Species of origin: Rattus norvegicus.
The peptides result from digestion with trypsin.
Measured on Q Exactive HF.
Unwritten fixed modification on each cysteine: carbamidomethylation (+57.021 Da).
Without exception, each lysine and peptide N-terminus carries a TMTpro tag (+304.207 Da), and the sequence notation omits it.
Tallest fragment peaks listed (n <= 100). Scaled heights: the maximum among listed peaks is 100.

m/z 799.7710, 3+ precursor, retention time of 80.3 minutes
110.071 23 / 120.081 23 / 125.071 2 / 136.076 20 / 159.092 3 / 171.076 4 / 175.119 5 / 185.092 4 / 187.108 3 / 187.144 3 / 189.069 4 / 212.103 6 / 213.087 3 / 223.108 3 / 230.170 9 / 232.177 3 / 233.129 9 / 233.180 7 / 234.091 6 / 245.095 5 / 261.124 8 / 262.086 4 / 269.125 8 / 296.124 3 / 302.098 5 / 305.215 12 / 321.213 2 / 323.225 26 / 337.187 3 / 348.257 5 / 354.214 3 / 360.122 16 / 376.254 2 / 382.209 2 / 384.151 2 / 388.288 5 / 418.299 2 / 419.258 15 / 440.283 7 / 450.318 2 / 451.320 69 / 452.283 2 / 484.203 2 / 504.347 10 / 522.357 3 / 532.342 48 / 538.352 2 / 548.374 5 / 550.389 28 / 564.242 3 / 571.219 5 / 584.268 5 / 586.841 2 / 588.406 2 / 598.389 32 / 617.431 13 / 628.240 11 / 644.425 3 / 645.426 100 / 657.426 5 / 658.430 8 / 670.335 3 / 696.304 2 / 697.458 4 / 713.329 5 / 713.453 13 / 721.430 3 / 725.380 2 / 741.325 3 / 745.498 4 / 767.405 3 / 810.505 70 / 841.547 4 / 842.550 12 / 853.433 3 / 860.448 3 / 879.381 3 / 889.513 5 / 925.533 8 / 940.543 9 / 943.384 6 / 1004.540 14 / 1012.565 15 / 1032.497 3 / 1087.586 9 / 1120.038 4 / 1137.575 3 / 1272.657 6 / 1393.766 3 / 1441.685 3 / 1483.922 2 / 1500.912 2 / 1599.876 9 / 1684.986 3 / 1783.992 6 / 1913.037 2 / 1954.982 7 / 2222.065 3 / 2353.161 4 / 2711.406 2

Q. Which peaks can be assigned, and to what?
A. 451.320 [y1], 550.389 [y2], 713.453 [y3], 810.505 [y4], 925.533 [y5], 1012.565 [y6], 1393.766 [y10], 419.258 [b1], 532.342 [b2], 645.426 [b3], 889.513 [b5], 1004.540 [b6], 1272.657 [b9], 940.543 [b6-64], 504.347 [a2], 617.431 [a3], 185.092 [int. DP-28], 212.103 [int. PN], 213.087 [int. DP], 233.129 [int. PY-28], 245.095 [int. PM[+15.9949]], 261.124 [int. PY], 269.125 [int. PNG], 360.122 [int. PM[+15.9949]D], 382.209 [int. PNGL], 384.151 [int. DPNG], 571.219 [int. PM[+15.9949]DPN], 584.268 [int. PNGLSD], 628.240 [int. PM[+15.9949]DPNG], 136.076 [Y immonium], 305.215 [whole tag]

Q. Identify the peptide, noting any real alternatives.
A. {"NLIPM[+15.9949]DPNGLSDPYVK": "confident, 99%"}

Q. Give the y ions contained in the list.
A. y1, y2, y3, y4, y5, y6 and y10.

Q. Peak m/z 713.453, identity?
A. The signal at m/z 713.453 is annotated y3: the last 3 residues (YVK), charge 1+.

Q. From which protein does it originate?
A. Protein kinase C alpha type (Prkca, P05696), residues 182 to 197 (other genes whose proteins hold it: 1).